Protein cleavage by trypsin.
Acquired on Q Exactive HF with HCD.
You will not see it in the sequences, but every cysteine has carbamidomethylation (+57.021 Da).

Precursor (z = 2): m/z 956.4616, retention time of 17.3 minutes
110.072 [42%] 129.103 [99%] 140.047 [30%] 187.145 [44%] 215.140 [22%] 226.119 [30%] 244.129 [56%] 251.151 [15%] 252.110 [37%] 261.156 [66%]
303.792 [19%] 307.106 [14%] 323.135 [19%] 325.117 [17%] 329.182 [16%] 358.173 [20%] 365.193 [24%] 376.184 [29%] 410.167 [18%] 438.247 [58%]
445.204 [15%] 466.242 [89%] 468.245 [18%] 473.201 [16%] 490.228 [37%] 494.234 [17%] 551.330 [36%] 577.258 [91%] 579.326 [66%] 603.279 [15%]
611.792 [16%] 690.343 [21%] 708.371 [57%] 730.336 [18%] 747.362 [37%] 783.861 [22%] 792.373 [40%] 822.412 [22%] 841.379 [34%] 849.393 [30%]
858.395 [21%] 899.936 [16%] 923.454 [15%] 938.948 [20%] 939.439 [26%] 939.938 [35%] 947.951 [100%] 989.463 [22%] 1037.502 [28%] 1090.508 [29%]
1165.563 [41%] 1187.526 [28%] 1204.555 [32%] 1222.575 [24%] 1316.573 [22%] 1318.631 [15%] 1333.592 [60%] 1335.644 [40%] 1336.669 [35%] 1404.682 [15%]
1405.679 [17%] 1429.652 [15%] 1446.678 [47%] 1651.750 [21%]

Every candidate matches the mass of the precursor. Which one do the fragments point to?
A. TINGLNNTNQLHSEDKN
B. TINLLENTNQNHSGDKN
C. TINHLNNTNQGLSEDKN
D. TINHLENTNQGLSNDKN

Selected: D, TINHLENTNQGLSNDKN. Matched b and y ions: 7 for A, 7 for B, 11 for C and 25 for D.

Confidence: high
Peak assignments: 110.072 immonium H, 187.145 a2, 215.140 b2, 244.129 y2-NH3, 251.151 int HL, 252.110 int NH, 261.156 y2, 329.182 b3, 358.173 y3-H2O, 365.193 int INH, 376.184 y3, 438.247 a4, 445.204 int SNDK, 466.242 b4, 473.201 y4-NH3, 490.228 y4, 494.234 int NHLE, 551.330 a5, 577.258 y5, 579.326 b5, 603.279 b11-NH3 2+, 611.792 b11 2+, 690.343 y6, 708.371 b6, 730.336 y7-NH3, 747.362 y7, 783.861 y14-NH3 2+, 792.373 y14 2+, 822.412 b7, 849.393 y15 2+, 858.395 y8-NH3, 923.454 b8, 947.951 precursor-NH3 2+, 989.463 y9, 1037.502 b9, 1090.508 y10, 1165.563 b10, 1187.526 y11-NH3, 1204.555 y11, 1222.575 b11, 1316.573 y12-NH3, 1318.631 b12-NH3, 1333.592 y12, 1404.682 b13-H2O, 1405.679 b13-NH3, 1429.652 y13-NH3, 1446.678 y13, 1651.750 b15